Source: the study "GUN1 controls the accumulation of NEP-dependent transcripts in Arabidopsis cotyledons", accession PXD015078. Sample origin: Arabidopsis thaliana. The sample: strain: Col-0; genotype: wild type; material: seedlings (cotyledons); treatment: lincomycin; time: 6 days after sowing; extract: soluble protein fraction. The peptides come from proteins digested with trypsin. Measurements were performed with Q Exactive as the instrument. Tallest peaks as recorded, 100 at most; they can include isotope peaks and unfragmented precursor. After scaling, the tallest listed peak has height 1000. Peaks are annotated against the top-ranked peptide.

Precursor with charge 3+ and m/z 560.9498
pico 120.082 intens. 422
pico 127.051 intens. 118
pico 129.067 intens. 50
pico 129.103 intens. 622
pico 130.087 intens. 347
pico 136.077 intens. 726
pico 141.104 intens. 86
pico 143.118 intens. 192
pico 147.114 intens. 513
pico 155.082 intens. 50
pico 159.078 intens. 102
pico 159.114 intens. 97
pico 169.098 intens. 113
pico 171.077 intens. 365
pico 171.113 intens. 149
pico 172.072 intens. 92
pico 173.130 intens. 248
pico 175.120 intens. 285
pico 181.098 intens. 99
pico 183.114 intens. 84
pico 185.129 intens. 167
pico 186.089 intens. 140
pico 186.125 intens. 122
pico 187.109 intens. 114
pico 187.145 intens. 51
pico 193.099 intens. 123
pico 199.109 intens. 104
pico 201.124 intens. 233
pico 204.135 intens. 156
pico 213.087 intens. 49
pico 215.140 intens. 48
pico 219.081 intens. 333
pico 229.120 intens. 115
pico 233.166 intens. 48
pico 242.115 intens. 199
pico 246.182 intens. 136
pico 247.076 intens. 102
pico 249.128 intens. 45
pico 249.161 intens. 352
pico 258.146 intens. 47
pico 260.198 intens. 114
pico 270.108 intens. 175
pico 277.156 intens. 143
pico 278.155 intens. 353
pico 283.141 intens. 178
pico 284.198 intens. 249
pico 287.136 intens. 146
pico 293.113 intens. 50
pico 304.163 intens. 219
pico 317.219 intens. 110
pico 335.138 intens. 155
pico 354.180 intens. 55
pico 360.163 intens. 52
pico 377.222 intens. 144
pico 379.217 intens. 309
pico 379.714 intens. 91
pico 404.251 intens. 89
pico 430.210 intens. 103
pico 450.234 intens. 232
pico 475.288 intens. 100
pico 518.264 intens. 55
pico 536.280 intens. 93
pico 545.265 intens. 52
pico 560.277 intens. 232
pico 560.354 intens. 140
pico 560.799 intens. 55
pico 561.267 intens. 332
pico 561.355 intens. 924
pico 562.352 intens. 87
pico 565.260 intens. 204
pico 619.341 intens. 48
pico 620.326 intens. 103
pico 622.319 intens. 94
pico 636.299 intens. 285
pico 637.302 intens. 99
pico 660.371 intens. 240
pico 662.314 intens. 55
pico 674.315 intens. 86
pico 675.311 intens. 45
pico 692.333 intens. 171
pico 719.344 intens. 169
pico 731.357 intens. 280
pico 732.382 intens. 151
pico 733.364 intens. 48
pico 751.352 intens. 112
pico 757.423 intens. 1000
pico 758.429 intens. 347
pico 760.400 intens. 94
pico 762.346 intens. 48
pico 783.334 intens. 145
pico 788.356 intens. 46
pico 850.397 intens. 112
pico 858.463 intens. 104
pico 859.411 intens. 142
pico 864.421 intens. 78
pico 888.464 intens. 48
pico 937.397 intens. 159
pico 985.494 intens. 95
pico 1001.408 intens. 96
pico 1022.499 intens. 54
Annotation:
147.114 y1 +K
204.135 y2 +G
317.219 y3 +L
159.114 y3²⁺
404.251 y4 +S
475.288 y5 +A
660.371 y7 +GQ
757.423 y8 +P
379.217 y8²⁺
858.463 y9 +T
277.156 b2 +LY
692.333 b6
129.103 y1-H2O
130.087 y1-NH3
186.125 y2-H2O
187.109 y2-NH3
674.315 b6-H2O
249.161 a2
258.146 internal-SLG
283.141 internal-PGQ
287.136 internal-TGQ
354.180 internal-PGQA
136.077 imm Y
758.429 y8 isotope
First choice: LYETGQMTPGQASLGK (prob. 99%)
Modifications: none
Theoretical neutral mass: 1679.8189 Da
Mass error: +5.2 ppm
Bond coverage: 10 of 15
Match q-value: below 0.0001
Observed mass: 1679.828 Da